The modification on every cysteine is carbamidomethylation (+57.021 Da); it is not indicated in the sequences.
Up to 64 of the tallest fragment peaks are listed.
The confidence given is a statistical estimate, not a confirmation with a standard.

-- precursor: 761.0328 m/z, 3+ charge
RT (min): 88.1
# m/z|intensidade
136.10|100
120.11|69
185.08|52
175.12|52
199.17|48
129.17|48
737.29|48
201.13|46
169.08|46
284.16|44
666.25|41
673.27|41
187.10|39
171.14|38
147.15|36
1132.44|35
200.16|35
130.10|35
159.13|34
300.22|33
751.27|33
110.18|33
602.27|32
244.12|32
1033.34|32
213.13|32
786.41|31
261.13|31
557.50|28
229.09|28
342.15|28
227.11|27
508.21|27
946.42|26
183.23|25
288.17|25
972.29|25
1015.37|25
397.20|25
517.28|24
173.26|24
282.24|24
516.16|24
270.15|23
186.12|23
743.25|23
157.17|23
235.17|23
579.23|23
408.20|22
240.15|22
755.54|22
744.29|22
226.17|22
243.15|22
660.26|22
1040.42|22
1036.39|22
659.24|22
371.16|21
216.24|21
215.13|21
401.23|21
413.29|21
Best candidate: W(diox)EREELASVIDALASEM(ox)QR (0.30) or anything else (0.70)
Fragment matches: 157.17 is y1-H2O, 175.12 is y1, 517.28 is b8^2+, 579.23 is y4, 666.25 is y5, 737.29 is y6, 946.42 is b7, 1015.37 is b8-H2O, 1033.34 is b8, 1036.39 is y9, 1132.44 is b9

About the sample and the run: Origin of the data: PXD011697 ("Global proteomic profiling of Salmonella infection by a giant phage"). The sample comes from Salmonella phage SPN3US. Conditions of this sample: material: cells; medium: M9CA medium with glucose. Proteins were digested with trypsin. Analysis was carried out on Orbitrap Fusion Lumos. Fragment m/z values are accurate only to about 0.5.